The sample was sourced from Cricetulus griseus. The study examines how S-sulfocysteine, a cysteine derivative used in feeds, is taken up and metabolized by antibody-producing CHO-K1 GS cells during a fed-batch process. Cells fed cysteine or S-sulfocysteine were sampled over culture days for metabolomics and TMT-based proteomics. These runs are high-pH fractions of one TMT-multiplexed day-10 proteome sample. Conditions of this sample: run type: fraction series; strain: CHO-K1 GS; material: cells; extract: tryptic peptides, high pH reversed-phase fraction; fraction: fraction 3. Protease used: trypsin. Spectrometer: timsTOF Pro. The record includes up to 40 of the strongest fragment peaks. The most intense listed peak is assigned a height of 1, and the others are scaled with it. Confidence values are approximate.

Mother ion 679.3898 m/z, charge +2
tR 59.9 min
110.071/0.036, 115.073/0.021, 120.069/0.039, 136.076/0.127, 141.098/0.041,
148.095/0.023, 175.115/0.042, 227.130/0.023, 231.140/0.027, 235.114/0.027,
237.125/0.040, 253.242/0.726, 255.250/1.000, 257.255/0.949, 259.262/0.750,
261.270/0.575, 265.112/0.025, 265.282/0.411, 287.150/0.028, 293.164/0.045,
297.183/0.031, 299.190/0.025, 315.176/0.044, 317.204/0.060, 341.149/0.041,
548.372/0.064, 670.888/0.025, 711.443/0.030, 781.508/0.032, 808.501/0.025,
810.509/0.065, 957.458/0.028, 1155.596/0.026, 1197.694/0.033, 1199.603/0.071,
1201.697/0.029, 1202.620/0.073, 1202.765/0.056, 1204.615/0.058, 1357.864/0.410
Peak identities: 670.888 -> p-NH3++
Candidates: {"(+304.21)-C(+57.02)LNASGK(+304.21)": 0.35}